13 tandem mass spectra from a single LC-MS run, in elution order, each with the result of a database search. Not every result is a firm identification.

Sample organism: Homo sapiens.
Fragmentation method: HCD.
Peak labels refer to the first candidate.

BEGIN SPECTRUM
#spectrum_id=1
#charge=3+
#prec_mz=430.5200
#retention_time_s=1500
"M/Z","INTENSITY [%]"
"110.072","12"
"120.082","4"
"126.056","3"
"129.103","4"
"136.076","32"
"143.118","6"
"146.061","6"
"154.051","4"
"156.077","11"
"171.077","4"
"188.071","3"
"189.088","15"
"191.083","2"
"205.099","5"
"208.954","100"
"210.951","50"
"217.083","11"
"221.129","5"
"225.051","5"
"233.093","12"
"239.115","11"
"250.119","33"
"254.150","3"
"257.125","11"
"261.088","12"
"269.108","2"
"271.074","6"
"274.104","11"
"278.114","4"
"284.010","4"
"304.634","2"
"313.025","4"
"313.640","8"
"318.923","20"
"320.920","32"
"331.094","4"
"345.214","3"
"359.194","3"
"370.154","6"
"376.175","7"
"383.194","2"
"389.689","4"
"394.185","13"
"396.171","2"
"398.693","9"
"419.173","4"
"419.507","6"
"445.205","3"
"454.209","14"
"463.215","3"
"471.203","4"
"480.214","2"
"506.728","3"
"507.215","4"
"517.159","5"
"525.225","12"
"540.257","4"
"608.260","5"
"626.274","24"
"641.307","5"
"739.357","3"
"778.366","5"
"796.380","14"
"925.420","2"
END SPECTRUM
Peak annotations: 156.077 y1 +H, 257.125 y2 +T, 394.185 y3 +H, 525.225 y4 +M, 626.274 y5 +T, 313.640 y5(2+), 739.357 y6 +L, 796.380 y7 +G, 398.693 y7(2+), 925.420 y8 +E, 463.215 y8(2+), 506.728 y9(2+) +S, 278.114 b2 +NY, 239.115 y2-H2O, 376.175 y3-H2O, 507.215 y4-H2O, 608.260 y5-H2O, 304.634 y5-H2O(2+), 778.366 y7-H2O, 389.689 y7-H2O(2+), 454.209 y8-H2O(2+), 261.088 b2-NH3, 250.119 a2, 189.088 SE-CO internal, 217.083 SE internal, 269.108 MH internal, 274.104 SEG internal, 370.154 TMH internal, 471.203 TMHT internal, 110.072 H immonium, 136.076 Y immonium
Best candidate: NYSEGLTMHTH (0.90)
Elemental formula: C54H80N16O19S; Precursor mass error: -9.7 ppm; Intensity explained: 49%; Organism: Homo sapiens

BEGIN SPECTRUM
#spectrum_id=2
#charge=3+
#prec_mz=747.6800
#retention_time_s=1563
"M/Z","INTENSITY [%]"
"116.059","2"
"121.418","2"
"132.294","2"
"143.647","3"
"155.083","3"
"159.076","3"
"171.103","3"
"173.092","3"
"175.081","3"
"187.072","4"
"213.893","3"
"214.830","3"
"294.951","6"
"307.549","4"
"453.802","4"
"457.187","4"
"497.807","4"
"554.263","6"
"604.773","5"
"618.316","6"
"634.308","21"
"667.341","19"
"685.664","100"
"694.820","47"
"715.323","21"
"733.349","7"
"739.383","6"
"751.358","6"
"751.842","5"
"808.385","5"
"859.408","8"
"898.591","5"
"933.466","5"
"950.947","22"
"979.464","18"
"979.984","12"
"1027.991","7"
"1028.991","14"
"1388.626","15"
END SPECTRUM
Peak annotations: 618.316 y5, 733.349 y6 +D, 933.466 y8 +TV, 1388.626 y12, 694.820 y12(2+), 751.358 y13(2+) +I, 808.385 y14(2+) +N, 950.947 y17(2+) +PST, 979.464 y18(2+) +G, 1027.991 y19(2+) +P, 685.664 y19(3+), 187.072 b2 +GE, 159.076 a2
Best candidate: GEPGPSTNIPENDTVDGREEK (0.90)
Elemental formula: C91H145N27O39; Precursor mass error: -0.5 ppm; Intensity explained: 59%; Organism: Homo sapiens

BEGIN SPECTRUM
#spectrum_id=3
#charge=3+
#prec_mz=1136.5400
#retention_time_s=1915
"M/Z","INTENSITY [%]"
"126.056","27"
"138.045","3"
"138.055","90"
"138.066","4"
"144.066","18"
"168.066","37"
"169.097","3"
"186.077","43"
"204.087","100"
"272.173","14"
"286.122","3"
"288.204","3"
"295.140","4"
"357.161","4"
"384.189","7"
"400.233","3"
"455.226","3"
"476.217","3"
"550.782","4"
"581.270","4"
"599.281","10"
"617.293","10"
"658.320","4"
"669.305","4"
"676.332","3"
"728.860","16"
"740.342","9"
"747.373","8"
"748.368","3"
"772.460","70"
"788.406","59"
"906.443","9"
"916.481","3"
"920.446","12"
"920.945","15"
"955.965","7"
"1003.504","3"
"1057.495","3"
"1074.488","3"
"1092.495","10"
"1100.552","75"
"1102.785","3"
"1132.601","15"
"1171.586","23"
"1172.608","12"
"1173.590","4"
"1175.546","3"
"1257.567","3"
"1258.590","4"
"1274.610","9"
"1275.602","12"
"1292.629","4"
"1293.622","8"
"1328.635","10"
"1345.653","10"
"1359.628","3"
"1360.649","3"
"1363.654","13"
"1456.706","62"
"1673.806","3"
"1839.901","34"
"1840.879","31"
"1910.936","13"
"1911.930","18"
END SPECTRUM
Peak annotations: 272.173 y2 +PR, 400.233 y3 +Q, 788.406 y7, 916.481 y8 +Q, 1003.504 y9 +S, 1100.552 y10 +P, 550.782 y10(2+), 1171.586 y11 +A, 1359.628 y13 +GM, 1456.706 y14 +P, 728.860 y14(2+), 1839.901 y18, 920.446 y18(2+), 1910.936 y19 +A, 955.965 y19(2+), 1293.622 y25(2+), 286.122 PGM internal, 357.161 PGMA internal, 384.189 PASQ internal, 476.217 PTNY internal, 676.332 PTNYTV internal, 920.945 y18(2+) iso1, 1911.930 y19 iso1
Best candidate: (ac)-YTAQTSQPTNYTVAPASQPGMAPSQPGAYQPR (0.90)
Elemental formula: C148H223N41O50S; Precursor mass error: +2.7 ppm; Intensity explained: 39%; Organism: Homo sapiens

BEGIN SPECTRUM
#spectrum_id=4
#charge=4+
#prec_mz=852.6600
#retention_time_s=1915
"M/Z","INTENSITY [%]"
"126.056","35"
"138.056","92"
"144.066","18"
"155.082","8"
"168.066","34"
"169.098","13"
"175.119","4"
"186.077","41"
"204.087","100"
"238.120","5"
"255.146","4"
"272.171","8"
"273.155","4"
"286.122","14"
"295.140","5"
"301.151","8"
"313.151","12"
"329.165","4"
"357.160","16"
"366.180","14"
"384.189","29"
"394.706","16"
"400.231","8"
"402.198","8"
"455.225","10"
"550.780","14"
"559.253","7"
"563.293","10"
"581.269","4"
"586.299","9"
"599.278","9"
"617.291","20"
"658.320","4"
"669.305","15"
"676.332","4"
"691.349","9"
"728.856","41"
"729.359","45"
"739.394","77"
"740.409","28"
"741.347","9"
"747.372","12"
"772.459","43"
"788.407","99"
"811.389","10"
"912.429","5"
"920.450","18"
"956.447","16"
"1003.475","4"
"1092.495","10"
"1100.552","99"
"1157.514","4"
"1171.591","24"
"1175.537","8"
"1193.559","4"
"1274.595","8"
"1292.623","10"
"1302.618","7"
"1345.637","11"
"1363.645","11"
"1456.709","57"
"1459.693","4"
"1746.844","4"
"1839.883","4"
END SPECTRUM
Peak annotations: 175.119 y1 +R, 272.171 y2 +P, 400.231 y3 +Q, 563.293 y4 +Y, 691.349 y6 +GA, 788.407 y7 +P, 394.706 y7(2+), 1100.552 y10 +PSQ, 550.780 y10(2+), 1171.591 y11 +A, 586.299 y11(2+), 1302.618 y12 +M, 1456.709 y14 +PG, 728.856 y14(2+), 1839.883 y18, 920.450 y18(2+), 255.146 y2-NH3, 286.122 PGM internal, 295.140 SQP-H2O internal, 301.151 TAQ internal, 313.151 SQP internal, 357.160 PGMA internal, 384.189 PASQ internal, 402.198 TAQT internal, 676.332 PTNYTV internal, 729.359 y14(2+) iso1
Best candidate: (ac)-YTAQTSQPTNYTVAPASQPGMAPSQPGAYQPR (0.90)
Elemental formula: C148H223N41O50S; Precursor mass error: +6.5 ppm; Intensity explained: 45%; Organism: Homo sapiens

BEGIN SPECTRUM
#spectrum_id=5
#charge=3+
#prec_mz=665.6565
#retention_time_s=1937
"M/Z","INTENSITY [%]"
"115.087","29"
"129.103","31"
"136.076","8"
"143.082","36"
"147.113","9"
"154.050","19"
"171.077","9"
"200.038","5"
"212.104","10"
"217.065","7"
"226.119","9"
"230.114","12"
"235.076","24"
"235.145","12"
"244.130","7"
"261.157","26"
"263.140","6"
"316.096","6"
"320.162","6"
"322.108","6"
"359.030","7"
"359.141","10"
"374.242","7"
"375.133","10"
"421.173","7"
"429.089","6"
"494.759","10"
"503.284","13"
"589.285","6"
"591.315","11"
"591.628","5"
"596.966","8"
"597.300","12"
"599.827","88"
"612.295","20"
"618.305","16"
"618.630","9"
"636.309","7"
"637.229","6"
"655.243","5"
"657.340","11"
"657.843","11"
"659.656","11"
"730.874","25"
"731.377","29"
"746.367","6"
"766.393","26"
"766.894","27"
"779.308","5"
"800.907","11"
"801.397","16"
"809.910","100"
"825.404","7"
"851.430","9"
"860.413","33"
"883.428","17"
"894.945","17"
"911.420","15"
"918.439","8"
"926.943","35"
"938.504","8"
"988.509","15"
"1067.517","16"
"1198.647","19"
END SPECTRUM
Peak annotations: 147.113 y1 +K, 261.157 y2 +N, 374.242 y3 +I, 503.284 y4 +E, 746.367 y6 +QD, 860.413 y7 +N, 988.509 y8 +K, 494.759 y8(2+), 1198.647 y10 +PL, 599.827 y10(2+), 657.340 y11(2+) +D, 730.874 y12(2+) +F, 766.393 y13(2+) +A, 809.910 y14(2+) +S, 883.428 y15(2+) +M(ox), 589.285 y15(3+), 926.943 y16(2+) +S, 143.082 b2 +AA, 230.114 b3 +S, 129.103 y1-H2O, 244.130 y2-NH3, 591.315 y10-NH3(2+), 800.907 y14-H2O(2+), 801.397 y14-NH3(2+), 851.430 y15-CH4SO(2+), 894.945 y16-CH4SO(2+), 918.439 y16-NH3(2+), 212.104 b3-H2O, 359.141 b4-H2O, 779.308 b8-H2O, 115.087 a2, 659.656 precursor-H2O(3+), 217.065 SM(ox)-H2O internal, 235.076 SM(ox) internal, 322.108 SM(ox)S internal, 421.173 SAFD internal, 657.843 y11(2+) iso1, 731.377 y12(2+) iso1, 766.894 y13(2+) iso1
Best candidate: AASM(ox)SAFDPLKNQDEINK (0.99)
Elemental formula: C84H135N23O31S; Precursor mass error: +3.1 ppm; Intensity explained: 77%; Organism: Homo sapiens

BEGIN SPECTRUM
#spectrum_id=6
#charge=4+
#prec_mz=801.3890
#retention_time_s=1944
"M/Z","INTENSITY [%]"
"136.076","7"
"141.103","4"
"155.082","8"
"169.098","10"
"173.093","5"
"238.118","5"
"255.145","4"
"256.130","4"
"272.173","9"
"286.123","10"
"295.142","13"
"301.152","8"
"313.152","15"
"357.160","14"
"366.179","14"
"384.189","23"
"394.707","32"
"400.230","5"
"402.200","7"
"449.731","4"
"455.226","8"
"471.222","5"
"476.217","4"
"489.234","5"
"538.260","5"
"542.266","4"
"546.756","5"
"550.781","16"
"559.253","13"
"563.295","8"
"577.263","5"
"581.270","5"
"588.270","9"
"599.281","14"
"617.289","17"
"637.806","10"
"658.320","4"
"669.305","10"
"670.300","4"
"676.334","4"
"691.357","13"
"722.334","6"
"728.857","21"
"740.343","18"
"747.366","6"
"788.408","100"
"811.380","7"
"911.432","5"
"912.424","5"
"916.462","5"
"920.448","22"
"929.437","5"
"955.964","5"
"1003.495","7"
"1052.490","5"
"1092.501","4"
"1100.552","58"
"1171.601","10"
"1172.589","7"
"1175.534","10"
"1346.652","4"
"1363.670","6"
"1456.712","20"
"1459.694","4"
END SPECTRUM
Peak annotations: 272.173 y2 +PR, 400.230 y3 +Q, 563.295 y4 +Y, 691.357 y6 +GA, 788.408 y7 +P, 394.707 y7(2+), 916.462 y8 +Q, 1003.495 y9 +S, 1100.552 y10 +P, 550.781 y10(2+), 1171.601 y11 +A, 1456.712 y14 +PGM, 728.857 y14(2+), 920.448 y18(2+), 955.964 y19(2+) +A, 173.093 b2 +TA, 301.152 b3 +Q, 402.200 b4 +T, 489.234 b5 +S, 617.289 b6 +Q, 929.437 b9 +PTN, 1092.501 b10 +Y, 1363.670 b13 +TVA, 255.145 y2-NH3, 542.266 y10-NH3(2+), 155.082 b2-H2O, 384.189 b4-H2O, 471.222 b5-H2O, 599.281 b6-H2O, 911.432 b9-H2O, 1175.534 b11-H2O, 141.103 AP-CO internal, 169.098 AP internal, 238.118 PAS-H2O internal, 256.130 PAS internal, 286.123 PGM internal, 295.142 SQP-H2O internal, 313.152 SQP internal, 357.160 PGMA internal, 476.217 PTNY internal, 538.260 PASQPG internal, 577.263 PTNYT internal, 676.334 PTNYTV internal, 136.076 Y immonium
Best candidate: TAQTSQPTNYTVAPASQPGMAPSQPGAYQPR (0.99)
Elemental formula: C137H212N40O47S; Precursor mass error: +3.7 ppm; Intensity explained: 79%; Organism: Homo sapiens

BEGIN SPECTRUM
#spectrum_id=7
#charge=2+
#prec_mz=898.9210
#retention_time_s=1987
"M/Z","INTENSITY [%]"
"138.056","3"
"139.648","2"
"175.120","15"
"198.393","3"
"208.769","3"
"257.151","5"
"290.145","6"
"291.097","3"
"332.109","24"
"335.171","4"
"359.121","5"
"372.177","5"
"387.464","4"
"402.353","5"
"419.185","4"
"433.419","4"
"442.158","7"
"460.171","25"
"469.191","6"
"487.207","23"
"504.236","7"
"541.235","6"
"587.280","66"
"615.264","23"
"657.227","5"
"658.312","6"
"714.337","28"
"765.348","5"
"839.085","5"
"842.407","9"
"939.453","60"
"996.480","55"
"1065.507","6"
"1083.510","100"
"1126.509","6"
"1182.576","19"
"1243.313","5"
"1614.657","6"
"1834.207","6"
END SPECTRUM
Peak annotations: 175.120 y1 +R, 290.145 y2 +D, 419.185 y3 +E, 587.280 y5 +PA, 658.312 y6 +A, 842.407 y8 +PS, 939.453 y9 +P, 996.480 y10 +G, 1083.510 y11 +S, 1182.576 y12 +V, 257.151 b2 +(ac)-LT, 372.177 b3 +D, 487.207 b4 +D, 615.264 b5 +Q, 714.337 b6 +V, 1065.507 y11-H2O, 469.191 b4-H2O, 332.109 TDD internal, 359.121 DDQ internal, 460.171 TDDQ internal
Best candidate: (ac)-LTDDQVSGPPSAPAEDR (0.99)
Elemental formula: C74H117N21O31; Precursor mass error: +2.8 ppm; Intensity explained: 85%; Organism: Homo sapiens

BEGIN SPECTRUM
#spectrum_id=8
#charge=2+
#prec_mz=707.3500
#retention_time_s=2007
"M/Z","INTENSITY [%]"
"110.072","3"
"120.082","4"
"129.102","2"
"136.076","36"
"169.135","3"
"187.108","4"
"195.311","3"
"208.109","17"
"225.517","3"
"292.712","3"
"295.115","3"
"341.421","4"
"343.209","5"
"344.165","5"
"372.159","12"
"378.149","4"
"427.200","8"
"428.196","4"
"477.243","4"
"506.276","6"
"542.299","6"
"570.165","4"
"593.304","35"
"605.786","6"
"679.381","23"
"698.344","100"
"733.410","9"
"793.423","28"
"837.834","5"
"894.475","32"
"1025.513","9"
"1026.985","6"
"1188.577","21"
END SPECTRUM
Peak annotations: 187.108 y2 +PA, 343.209 y3 +R, 506.276 y4 +Y, 593.304 y5 +S, 793.423 y7 +SI, 894.475 y8 +T, 1025.513 y9 +M, 1188.577 y10 +Y, 208.109 b2-H2O, 372.159 b3-NH3, 605.786 b10-NH3(2+), 698.344 precursor-H2O(2+), 136.076 Y immonium
Best candidate: QPYMTSISYRPA (0.99)
Elemental formula: C63H96N16O19S; Precursor mass error: +6.8 ppm; Intensity explained: 74%; Organism: Homo sapiens

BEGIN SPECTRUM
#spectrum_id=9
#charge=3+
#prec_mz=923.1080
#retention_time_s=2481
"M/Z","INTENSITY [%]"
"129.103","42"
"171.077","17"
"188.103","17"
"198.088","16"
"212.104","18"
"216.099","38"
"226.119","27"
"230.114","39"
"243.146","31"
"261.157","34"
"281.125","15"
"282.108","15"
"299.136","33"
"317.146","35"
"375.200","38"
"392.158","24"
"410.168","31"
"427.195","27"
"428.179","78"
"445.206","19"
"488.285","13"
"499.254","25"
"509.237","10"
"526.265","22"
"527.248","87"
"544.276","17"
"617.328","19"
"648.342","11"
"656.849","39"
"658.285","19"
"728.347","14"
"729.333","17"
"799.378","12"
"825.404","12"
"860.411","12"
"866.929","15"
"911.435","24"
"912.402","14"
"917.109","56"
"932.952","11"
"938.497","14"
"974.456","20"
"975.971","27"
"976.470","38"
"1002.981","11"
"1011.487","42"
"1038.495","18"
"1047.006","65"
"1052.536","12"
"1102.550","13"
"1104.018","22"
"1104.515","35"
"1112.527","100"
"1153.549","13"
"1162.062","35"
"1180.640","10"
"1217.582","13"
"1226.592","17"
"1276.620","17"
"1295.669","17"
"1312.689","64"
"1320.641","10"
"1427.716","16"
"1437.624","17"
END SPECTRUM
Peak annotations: 261.157 y2 +KN, 375.200 y3 +N, 188.103 y3(2+), 488.285 y4 +I, 617.328 y5 +E, 860.411 y7 +QD, 974.456 y8 +N, 1102.550 y9 +K, 1312.689 y11 +PL, 656.849 y11(2+), 1427.716 y12 +D, 866.929 y15(2+) +SAF, 975.971 y17(2+) +SM, 1011.487 y18(2+) +A, 1047.006 y19(2+) +A, 1112.527 y20(2+) +M, 1162.062 y21(2+) +V, 1276.620 y23(2+) +TQ, 216.099 b2 +QS, 317.146 b3 +T, 445.206 b4 +Q, 544.276 b5 +V, 243.146 y2-H2O, 1295.669 y11-NH3, 648.342 y11-NH3(2+), 1002.981 y18-NH3(2+), 1038.495 y19-NH3(2+), 1104.018 y20-NH3(2+), 1153.549 y21-NH3(2+), 1217.582 y22-NH3(2+), 198.088 b2-H2O, 299.136 b3-H2O, 427.195 b4-H2O, 428.179 b4-NH3, 526.265 b5-H2O, 527.248 b5-NH3, 658.285 b6-NH3, 728.347 b7-H2O, 729.333 b7-NH3, 799.378 b8-H2O, 1437.624 b14-H2O, 917.109 precursor-H2O(3+), 212.104 TQ-H2O internal, 230.114 TQ internal, 976.470 y17(2+) iso1, 1104.515 y20-NH3(2+) iso1
Best candidate: QSTQVMAASMSAFDPLKNQDEINKN (0.99)
Elemental formula: C115H187N33O42S2; Precursor mass error: +2.5 ppm; Intensity explained: 80%; Organism: Homo sapiens

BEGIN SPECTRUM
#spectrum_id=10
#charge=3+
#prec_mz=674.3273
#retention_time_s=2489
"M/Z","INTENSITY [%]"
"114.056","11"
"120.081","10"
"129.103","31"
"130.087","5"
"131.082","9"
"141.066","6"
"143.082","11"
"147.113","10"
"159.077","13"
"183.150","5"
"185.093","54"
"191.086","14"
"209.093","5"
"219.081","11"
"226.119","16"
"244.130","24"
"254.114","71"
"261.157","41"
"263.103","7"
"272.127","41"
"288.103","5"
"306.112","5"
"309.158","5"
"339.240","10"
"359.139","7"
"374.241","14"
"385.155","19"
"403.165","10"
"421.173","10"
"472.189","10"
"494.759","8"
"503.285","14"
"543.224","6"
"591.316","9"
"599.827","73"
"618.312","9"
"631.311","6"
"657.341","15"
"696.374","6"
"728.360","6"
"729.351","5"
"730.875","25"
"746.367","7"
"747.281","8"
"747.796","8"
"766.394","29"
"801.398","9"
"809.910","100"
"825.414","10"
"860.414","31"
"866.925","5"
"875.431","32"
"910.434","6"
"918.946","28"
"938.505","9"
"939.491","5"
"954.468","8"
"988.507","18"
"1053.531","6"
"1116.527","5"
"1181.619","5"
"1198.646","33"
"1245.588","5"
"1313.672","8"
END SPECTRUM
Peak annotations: 147.113 y1 +K, 261.157 y2 +N, 131.082 y2(2+), 374.241 y3 +I, 503.285 y4 +E, 618.312 y5 +D, 746.367 y6 +Q, 860.414 y7 +N, 988.507 y8 +K, 494.759 y8(2+), 1198.646 y10 +PL, 599.827 y10(2+), 1313.672 y11 +D, 657.341 y11(2+), 730.875 y12(2+) +F, 766.394 y13(2+) +A, 809.910 y14(2+) +S, 875.431 y15(2+) +M, 918.946 y16(2+) +S, 954.468 y17(2+) +A, 114.056 b1 +(ac)-A, 185.093 b2 +A, 272.127 b3 +S, 403.165 b4 +M, 129.103 y1-H2O, 130.087 y1-NH3, 728.360 y6-H2O, 729.351 y6-NH3, 1181.619 y10-NH3, 591.316 y10-NH3(2+), 801.398 y14-NH3(2+), 866.925 y15-NH3(2+), 910.434 y16-NH3(2+), 254.114 b3-H2O, 385.155 b4-H2O, 472.189 b5-H2O, 543.224 b6-H2O, 244.130 a3, 141.066 AS-H2O internal, 159.077 AS internal, 191.086 SM-CO internal, 219.081 SM internal, 263.103 FD internal, 288.103 SMS-H2O internal, 306.112 SMS internal, 339.240 PLK internal, 421.173 SAFD internal, 696.374 PLKNQD internal, 120.081 F immonium
Best candidate: (ac)-AASMSAFDPLKNQDEINK (0.99)
Elemental formula: C86H137N23O31S; Precursor mass error: +1.4 ppm; Intensity explained: 89%; Organism: Homo sapiens

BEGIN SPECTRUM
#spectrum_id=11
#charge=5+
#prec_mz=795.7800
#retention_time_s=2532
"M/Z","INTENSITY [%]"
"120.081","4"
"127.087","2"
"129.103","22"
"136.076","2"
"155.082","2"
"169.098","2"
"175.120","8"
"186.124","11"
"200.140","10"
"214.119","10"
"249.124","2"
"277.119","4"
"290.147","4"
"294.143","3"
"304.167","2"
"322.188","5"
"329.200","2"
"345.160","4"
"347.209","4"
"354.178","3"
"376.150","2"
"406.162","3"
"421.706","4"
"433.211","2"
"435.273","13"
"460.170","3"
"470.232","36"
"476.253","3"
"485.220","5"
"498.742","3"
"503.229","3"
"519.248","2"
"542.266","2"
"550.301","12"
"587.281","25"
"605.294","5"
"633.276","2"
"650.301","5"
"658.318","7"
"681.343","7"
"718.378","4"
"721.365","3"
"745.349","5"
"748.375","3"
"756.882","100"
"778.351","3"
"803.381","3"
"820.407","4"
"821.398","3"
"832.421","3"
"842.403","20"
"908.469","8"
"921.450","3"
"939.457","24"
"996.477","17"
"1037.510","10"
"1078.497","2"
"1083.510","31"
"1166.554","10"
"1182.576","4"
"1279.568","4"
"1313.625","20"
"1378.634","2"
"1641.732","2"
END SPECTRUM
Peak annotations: 175.120 y1 +R, 290.147 y2 +D, 587.281 y5 +PAE, 294.143 y5(2+), 658.318 y6 +A, 745.349 y7 +S, 842.403 y8 +P, 421.706 y8(2+), 939.457 y9 +P, 470.232 y9(2+), 996.477 y10 +G, 498.742 y10(2+), 1083.510 y11 +S, 1182.576 y12 +V, 1641.732 y16, 921.450 y9-H2O, 345.160 NVM internal, 460.170 TDDQ internal, 120.081 F immonium
Best candidate: AFDPLKN(deam)QDEINKNVMSAFGLTDDQVSGPPSAPAEDR (0.20) / AFDPLKNQDEINKN(deam)VMSAFGLTDDQVSGPPSAPAEDR (0.20) / AFDPLKNQDEIN(deam)KNVMSAFGLTDDQVSGPPSAPAEDR (0.20) / AFDPLKNQ(deam)DEINKNVMSAFGLTDDQVSGPPSAPAEDR (0.15) / anything else (0.25)

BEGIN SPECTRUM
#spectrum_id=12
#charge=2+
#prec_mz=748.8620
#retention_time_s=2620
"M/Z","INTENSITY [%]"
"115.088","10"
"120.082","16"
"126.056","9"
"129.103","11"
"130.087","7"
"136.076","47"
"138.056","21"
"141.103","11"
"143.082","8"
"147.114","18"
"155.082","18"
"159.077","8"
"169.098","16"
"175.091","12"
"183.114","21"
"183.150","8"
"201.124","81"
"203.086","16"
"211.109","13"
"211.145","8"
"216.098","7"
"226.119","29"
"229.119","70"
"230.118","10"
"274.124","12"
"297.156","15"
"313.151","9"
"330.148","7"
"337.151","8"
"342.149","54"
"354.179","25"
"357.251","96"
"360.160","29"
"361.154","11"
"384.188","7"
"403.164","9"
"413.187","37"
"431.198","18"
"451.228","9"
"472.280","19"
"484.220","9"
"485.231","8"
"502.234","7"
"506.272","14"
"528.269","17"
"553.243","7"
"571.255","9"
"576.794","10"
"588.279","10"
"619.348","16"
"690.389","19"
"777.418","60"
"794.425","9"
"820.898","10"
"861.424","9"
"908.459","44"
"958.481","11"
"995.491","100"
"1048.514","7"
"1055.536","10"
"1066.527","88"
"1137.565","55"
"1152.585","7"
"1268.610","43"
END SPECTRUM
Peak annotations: 147.114 y1 +K, 357.251 y3 +PL, 472.280 y4 +D, 619.348 y5 +F, 690.389 y6 +A, 777.418 y7 +S, 908.459 y8 +M, 995.491 y9 +S, 1066.527 y10 +A, 1137.565 y11 +A, 1268.610 y12 +M, 229.119 b2 +Q(deam)V, 360.160 b3 +M, 431.198 b4 +A, 502.234 b5 +A, 129.103 y1-H2O, 130.087 y1-NH3, 1048.514 y10-H2O, 211.109 b2-H2O, 342.149 b3-H2O, 413.187 b4-H2O, 484.220 b5-H2O, 571.255 b6-H2O, 201.124 a2, 115.088 AA-CO internal, 143.082 AA internal, 159.077 AS internal, 175.091 MA-CO internal, 183.150 PL-CO internal, 203.086 MA internal, 211.145 PL internal, 274.124 MAA internal, 361.154 MAAS internal, 120.082 F immonium
Best candidate: Q(deam)VMAASMSAFDPLK (0.99)
Elemental formula: C65H105N15O21S2; Precursor mass error: +2.9 ppm; Intensity explained: 72%; Organism: Homo sapiens

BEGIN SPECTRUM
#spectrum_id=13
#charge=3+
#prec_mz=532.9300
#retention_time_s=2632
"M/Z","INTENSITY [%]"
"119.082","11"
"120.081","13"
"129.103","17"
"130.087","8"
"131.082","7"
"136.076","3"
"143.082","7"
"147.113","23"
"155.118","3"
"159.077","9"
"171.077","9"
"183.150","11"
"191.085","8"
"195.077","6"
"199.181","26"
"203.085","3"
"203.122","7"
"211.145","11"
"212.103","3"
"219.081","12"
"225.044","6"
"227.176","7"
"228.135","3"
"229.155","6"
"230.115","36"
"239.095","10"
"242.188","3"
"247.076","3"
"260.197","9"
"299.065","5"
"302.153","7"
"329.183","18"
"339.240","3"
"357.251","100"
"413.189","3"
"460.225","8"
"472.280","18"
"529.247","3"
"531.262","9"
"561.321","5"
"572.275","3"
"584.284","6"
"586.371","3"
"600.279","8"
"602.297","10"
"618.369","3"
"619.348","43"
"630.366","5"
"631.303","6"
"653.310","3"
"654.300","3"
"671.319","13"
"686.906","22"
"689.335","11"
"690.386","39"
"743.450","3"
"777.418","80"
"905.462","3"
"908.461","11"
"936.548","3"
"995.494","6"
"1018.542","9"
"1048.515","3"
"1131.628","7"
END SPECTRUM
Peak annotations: 147.113 y1 +K, 260.197 y2 +L, 357.251 y3 +P, 472.280 y4 +D, 619.348 y5 +F, 690.386 y6 +A, 777.418 y7 +S, 908.461 y8 +M, 995.494 y9 +S, 230.115 b2 +TQ, 329.183 b3 +V, 460.225 b4 +M, 531.262 b5 +A, 602.297 b6 +A, 689.335 b7 +S, 129.103 y1-H2O, 130.087 y1-NH3, 242.188 y2-H2O, 339.240 y3-H2O, 1048.515 y10-H2O, 212.103 b2-H2O, 584.284 b6-H2O, 671.319 b7-H2O, 131.082 AS-CO internal, 143.082 AA internal, 159.077 AS internal, 183.150 PL-CO internal, 191.085 SM-CO internal, 203.085 MA internal, 211.145 PL internal, 219.081 SM internal, 228.135 QV internal, 302.153 VMA internal, 120.081 F immonium
Best candidate: TQVMAASMSAFDPLK (0.99)
Elemental formula: C69H113N17O22S2; Precursor mass error: -0.4 ppm; Intensity explained: 75%; Organism: Homo sapiens